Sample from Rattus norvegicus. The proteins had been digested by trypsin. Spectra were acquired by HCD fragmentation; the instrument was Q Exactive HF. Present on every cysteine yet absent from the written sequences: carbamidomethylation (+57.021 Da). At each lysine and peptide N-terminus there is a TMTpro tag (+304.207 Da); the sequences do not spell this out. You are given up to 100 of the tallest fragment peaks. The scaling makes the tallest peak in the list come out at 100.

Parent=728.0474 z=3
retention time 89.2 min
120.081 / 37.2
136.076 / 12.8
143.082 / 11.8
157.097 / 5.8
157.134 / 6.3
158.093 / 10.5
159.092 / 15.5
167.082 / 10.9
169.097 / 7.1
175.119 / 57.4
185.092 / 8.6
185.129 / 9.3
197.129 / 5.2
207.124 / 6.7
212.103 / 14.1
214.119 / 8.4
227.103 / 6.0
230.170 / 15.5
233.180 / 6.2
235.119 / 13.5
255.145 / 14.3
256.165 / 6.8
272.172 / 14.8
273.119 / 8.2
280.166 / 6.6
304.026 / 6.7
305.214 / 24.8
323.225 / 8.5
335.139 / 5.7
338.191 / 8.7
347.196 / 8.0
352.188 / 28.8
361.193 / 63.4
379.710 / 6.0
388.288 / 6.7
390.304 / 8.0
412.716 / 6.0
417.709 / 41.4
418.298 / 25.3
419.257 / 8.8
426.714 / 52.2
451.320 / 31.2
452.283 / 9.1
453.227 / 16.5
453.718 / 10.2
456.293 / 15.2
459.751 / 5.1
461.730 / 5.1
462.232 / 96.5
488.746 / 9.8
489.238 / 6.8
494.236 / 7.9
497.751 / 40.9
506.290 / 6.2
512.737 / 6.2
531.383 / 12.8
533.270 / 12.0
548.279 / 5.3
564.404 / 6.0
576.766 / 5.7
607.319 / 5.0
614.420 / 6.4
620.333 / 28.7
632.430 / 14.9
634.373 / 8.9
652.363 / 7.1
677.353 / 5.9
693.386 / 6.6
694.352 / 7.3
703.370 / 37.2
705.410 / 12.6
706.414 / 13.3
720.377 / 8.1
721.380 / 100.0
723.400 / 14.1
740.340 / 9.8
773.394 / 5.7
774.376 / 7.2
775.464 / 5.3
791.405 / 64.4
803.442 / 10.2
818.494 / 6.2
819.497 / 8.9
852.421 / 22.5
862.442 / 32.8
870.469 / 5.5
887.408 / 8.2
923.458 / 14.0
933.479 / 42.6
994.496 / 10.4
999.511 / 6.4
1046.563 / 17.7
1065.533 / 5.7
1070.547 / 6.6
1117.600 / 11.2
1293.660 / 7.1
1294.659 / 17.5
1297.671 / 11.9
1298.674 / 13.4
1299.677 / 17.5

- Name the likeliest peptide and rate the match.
  NSNTMAAAALAAPSLGFDR - secure, 99%

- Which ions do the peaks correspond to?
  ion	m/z
immonium F	120.081
y1-17	158.093
y1	175.119
int AAA	214.119
int AAL	256.165
y2-17	273.119
whole tag	305.214
b1	419.257
y4	494.236
b2	506.290
y5	607.319
b3	620.333
a4	693.386
y6	694.352
b4-18	703.370
b4	721.380
y7-18	773.394
y7-17	774.376
y7	791.405
b5	852.421
y8	862.442
b6	923.458
y9	933.479
b7	994.496
y10	1046.563
b8	1065.533
y11	1117.600

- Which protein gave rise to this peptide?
  Aspartate dehydrogenase domain-containing protein (Aspdh, Q5I0J9), residues 194 to 212 (shared; other genes: 1).

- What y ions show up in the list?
  y1, y4, y5, y6, y7, y8, y9, y10 and y11.

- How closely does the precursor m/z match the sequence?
  Taking 728.0464 as the calculated m/z, the error equals +1.4 ppm.